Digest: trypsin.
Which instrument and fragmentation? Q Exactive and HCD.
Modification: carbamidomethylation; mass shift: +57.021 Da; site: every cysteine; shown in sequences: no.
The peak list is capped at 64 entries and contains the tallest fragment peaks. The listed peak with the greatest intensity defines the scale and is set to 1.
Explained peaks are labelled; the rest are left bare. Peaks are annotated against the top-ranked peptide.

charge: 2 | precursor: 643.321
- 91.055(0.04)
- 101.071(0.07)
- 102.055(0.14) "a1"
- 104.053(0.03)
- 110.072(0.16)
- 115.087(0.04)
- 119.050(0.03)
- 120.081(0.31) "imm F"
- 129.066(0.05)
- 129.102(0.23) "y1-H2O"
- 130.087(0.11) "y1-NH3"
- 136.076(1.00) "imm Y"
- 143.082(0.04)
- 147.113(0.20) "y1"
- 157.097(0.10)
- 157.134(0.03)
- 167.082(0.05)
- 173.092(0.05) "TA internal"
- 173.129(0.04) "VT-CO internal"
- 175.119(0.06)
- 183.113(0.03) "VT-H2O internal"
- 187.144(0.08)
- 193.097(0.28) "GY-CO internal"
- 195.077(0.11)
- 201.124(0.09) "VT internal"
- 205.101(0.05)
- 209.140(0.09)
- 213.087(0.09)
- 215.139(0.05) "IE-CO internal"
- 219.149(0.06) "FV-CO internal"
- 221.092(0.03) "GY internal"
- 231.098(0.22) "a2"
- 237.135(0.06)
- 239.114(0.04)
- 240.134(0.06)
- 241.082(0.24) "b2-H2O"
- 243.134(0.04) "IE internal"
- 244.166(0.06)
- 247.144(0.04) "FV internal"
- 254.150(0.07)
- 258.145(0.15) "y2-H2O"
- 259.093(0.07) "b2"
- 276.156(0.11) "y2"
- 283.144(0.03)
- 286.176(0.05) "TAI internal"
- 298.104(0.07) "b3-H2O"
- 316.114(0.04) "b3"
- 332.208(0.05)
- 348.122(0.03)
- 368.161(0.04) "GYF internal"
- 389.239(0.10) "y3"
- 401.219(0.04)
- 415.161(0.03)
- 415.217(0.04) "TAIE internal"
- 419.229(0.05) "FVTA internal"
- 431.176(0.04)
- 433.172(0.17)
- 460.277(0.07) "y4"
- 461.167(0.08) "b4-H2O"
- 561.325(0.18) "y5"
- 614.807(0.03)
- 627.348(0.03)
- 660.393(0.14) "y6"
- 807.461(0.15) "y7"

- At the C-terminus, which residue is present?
  K (lysine).

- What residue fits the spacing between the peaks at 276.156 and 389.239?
  The step is 113.083; leucine or isoleucine (L/I) has residue mass 113.084 and matches it.

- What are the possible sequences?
  1. EEGYFVTAIEK (99%)

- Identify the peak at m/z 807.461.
  It is y7 at m/z 807.461: the last 7 residues (FVTAIEK), charge 1+.

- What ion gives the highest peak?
  The signal at m/z 136.076 is annotated imm Y: the immonium ion of tyrosine.

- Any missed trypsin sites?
  No.